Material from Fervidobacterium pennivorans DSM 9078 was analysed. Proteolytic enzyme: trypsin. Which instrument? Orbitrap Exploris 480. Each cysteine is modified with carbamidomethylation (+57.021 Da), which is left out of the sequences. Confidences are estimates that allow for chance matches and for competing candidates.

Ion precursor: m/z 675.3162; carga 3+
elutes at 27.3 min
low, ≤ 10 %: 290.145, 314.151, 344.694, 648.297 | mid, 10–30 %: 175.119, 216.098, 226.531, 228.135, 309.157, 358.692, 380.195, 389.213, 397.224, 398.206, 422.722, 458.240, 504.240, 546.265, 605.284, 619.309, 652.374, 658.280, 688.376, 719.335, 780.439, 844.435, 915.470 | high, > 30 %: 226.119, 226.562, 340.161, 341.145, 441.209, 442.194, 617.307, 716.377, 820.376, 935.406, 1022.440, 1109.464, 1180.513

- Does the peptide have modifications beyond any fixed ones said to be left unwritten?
  Yes: oxidation on M1.

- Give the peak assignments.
  175.12,y_1
290.15,y_2
389.21,y_3
504.24,y_4
605.28,y_5
719.34,y_6
820.38,y_7
935.41,y_8
1022.44,y_9
1109.46,y_10
1180.51,y_11
546.27,b_4
617.31,b_5
309.16,b_5++
716.38,b_6
358.69,b_6++
844.44,b_7
422.72,b_7++
915.47,b_8
458.24,b_8++
652.37,b_6-CH4SO
780.44,b_7-CH4SO
688.38,a_6
216.10,int(TN)
228.14,int(VQ)

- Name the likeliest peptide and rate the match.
  M(ox)RELAVQASSDTNTDVDR - confident, 99%